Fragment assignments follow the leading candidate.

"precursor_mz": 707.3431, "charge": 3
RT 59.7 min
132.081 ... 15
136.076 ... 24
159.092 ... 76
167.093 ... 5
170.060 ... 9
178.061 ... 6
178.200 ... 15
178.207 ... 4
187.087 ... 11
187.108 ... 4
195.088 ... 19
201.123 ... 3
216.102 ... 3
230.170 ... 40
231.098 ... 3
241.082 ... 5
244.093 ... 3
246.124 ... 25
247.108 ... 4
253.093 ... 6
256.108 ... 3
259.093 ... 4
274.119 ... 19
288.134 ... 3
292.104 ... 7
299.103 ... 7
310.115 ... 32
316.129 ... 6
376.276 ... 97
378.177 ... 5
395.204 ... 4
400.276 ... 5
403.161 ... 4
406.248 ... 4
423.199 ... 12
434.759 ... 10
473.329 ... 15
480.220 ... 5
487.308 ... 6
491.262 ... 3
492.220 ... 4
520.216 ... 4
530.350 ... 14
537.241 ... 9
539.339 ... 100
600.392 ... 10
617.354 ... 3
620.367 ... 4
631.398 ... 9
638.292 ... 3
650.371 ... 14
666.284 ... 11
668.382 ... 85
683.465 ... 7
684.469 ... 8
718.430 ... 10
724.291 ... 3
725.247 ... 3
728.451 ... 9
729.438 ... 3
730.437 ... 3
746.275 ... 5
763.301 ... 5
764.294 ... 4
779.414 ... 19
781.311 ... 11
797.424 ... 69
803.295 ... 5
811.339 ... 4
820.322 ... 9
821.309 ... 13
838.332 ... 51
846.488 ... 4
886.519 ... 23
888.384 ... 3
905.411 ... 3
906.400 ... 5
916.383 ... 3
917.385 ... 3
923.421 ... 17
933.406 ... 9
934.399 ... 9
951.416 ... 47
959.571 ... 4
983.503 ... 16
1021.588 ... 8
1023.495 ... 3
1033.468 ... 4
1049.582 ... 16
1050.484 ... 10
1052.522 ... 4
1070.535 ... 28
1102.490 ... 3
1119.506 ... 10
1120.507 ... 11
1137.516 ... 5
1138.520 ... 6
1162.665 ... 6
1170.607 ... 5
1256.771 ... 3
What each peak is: 376.276 is y1+; 539.339 is y2+; 668.382 is y3+; 797.424 is y4+; 983.503 is y5+; 1070.535 is y6+; 195.088 is b2+; 310.115 is b3+; 423.199 is b4+; 537.241 is b5+; 666.284 is b6+; 781.311 is b7+; 838.332 is b8+; 951.416 is b9+; 1050.484 is b10+; 1137.516 is b11+; 650.371 is y3-H2O+; 779.414 is y4-H2O+; 1052.522 is y6-H2O+; 1023.495 is y15-NH3++; 292.104 is b3-H2O+; 520.216 is b5-NH3+; 763.301 is b7-H2O+; 820.322 is b8-H2O+; 821.309 is b8-NH3+; 933.406 is b9-H2O+; 1033.468 is b10-NH3+; 1119.506 is b11-H2O+; 167.093 is a2+; 395.204 is a4+; 638.292 is a6+; 923.421 is a9+; 187.108 is int. VS; 231.098 is int. EE-CO; 241.082 is int. EE-H2O; 244.093 is int. NE; 246.124 is int. SW-CO; 253.093 is int. HD; 256.108 is int. SW-H2O; 259.093 is int. EE; 274.119 is int. SW; 288.134 is int. WE-CO; 316.129 is int. WE; 403.161 is int. SWE; 480.220 is int. HDLN; 136.076 is Imm-Y; 159.092 is Imm-W; 230.170 is intact tag; 1120.507 is b11-H2O+ M+1; 1138.520 is b11+ M+1
Leading candidate: GHDLNEDGLVSWEEYK[TMT6plex], very high, 99%
Calculated monoisotopic mass: 2119.0061 Da
Precursor mass error: +0.6 ppm
Explained intensity: 75%
From protein: Calumenin (Calu, O35887)
Observed mass: 2119.007 Da
Stretches of unproven order: G1-H2

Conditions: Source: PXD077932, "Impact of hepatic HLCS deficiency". Source species: Mus musculus. Experimental condition: run type: fraction series; material: liver; genotype: Hlcs floxed; time: 24 h fasted; tmt mix: eGFP-injected control and iCre-injected Hlcs liver knockout; fraction: 11. The proteins had been digested by trypsin. Mass spectrometer Orbitrap Fusion Lumos, fragmentation HCD.